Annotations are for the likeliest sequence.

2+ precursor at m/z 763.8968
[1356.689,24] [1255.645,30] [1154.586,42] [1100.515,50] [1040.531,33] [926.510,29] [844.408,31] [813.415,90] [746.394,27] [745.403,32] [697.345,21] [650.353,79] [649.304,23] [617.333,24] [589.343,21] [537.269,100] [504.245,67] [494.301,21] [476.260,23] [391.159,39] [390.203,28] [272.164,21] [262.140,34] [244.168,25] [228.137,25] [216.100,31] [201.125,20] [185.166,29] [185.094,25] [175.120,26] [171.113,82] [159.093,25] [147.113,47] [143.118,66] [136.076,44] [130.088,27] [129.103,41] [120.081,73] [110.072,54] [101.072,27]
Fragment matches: y4 at 537.269, y6 at 813.415, b2 at 171.113, y5 at 650.353, Imm-F at 120.081, internal IFQD at 504.245, a2 at 143.118, y1 at 147.113, Imm-Y at 136.076, y9 at 1154.586, y1-H2O at 129.103, y2 at 262.140, y8 at 1040.531, internal TN at 216.100, y10 at 1255.645, y7 at 926.510, y3 at 390.203, Imm-Q at 101.072, y1-NH3 at 130.088, a3 at 244.168, internal NL at 228.137, y11 at 1356.689, b7-NH3 at 697.345, b3 at 272.164
Call: VATTNNLYIFQDK
Match confidence: 99%
Other contenders: n/a
Monoisotopic mass: 1525.7777 Da; Precursor error: +0.9 ppm; Bonds covered: 11 of 12; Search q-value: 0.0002; Residues the ladder does not order: V1-A2

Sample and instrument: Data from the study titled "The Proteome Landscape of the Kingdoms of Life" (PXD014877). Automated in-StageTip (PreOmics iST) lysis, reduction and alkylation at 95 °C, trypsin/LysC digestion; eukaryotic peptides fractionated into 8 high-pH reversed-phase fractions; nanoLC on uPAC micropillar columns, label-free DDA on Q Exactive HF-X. Sample conditions: organism: Gallus gallus; fraction: high-pH fraction 7. The digest was prepared with trypsin. The technique used to fragment the peptides was HCD.